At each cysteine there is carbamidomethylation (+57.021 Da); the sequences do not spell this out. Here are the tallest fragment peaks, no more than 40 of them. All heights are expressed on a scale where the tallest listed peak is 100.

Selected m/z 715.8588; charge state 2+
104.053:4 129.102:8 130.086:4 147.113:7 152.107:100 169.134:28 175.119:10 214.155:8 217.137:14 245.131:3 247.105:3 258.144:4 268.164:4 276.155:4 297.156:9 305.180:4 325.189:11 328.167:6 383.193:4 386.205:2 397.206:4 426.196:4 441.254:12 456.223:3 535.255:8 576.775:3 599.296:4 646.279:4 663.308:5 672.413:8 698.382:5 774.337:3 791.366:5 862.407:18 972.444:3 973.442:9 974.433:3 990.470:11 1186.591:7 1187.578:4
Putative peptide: LMK(cr)QAQQMQEK - 90%
Mods: crotonylation on K3; Chemical formula: C60H103N17O19S2; Calculated mass: 1429.7058 Da; Backbone bonds with an ion: 8 of 10; Protein: Nucleoid-associated protein YbaB (ybaB, P0A8B7); Location: 10-20; Cleavage: one end was not made by the enzyme; Residues the ladder does not order: L1-M2, M8-Q9
Fragment matches:
147.113 y(1) +K
276.155 y(2) +E
535.255 y(4) +MQ
663.308 y(5) +Q
791.366 y(6) +Q
862.407 y(7) +A
990.470 y(8) +Q
1186.591 y(9) +K(cr)
245.131 b(2) +LM
441.254 b(3) +K(cr)
129.102 y(1)-18
130.086 y(1)-17
258.144 y(2)-18
386.205 y(3)-18
646.279 y(5)-17
774.337 y(6)-17
972.444 y(8)-18
973.442 y(8)-17
217.137 a(2)
456.223 int QAQQ
104.053 immonium M

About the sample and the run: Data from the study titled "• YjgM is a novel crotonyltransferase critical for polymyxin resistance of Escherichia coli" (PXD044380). The sample was prepared from Escherichia coli. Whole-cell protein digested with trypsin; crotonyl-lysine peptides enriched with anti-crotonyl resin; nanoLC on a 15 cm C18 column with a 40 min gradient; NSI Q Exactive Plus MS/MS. The sample: material: whole-cell protein; genotype: wild type; extract: crotonyl-lysine peptide enrichment. The protein sample was treated with trypsin for digestion. Fragmentation | HCD.